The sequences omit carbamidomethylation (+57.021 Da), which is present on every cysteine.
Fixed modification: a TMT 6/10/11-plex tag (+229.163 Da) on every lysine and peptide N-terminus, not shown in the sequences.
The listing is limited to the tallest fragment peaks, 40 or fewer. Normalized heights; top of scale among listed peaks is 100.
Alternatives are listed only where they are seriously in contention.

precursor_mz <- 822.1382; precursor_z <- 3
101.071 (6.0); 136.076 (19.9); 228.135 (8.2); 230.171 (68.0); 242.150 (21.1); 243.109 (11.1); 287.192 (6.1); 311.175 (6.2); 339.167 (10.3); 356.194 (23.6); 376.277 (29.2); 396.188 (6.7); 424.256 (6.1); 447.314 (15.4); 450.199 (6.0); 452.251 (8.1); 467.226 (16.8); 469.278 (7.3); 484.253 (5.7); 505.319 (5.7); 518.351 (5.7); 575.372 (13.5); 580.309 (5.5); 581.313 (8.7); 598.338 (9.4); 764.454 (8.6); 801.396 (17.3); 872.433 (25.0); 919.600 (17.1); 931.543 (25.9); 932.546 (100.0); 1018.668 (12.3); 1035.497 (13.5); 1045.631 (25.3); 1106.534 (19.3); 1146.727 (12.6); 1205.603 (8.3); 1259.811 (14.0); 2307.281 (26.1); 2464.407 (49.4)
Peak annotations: 376.277 -> y1 +K; 505.319 -> y2 +E; 919.600 -> y4 +GK; 1018.668 -> y5 +V; 1146.727 -> y6 +Q; 1259.811 -> y7 +I; 287.192 -> b1 +G; 801.396 -> b7; 872.433 -> b8 +A; 1035.497 -> b9 +Y; 1106.534 -> b10 +A; 1205.603 -> b11 +V; 2464.407 -> prec; 101.071 -> immonium Q; 136.076 -> immonium Y; 230.171 -> cleaved tag
Proposed peptide: GPGGTSDAYAVIQVGKEK (99%)
Monoisotopic mass: 2463.3942 Da; Explained intensity: 46%; Bond coverage: 11 of 17; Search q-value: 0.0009; Protein match: Rab11 family-interacting protein 1 (RAB11FIP1, Q6WKZ4); Protein's organism: Homo sapiens; Measured neutral mass: 2463.393 Da

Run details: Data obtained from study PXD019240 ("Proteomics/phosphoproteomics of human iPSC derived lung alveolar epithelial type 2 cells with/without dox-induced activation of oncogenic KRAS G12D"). Taxonomy: Homo sapiens. Sample conditions: strain: iPSC line with NKX2-1 GFP and SFTPC tdTomato reporters; material: iPSC-derived alveolar epithelial type 2 cells; genotype: doxycycline-inducible KRAS G12D in AAVS1; extract: whole proteome; tmt mix: doxycycline vs vehicle. The protease here was trypsin. Spectra from Q Exactive HF-X. Where isotope peaks gave a fragment's charge, it was converted to its singly charged m/z.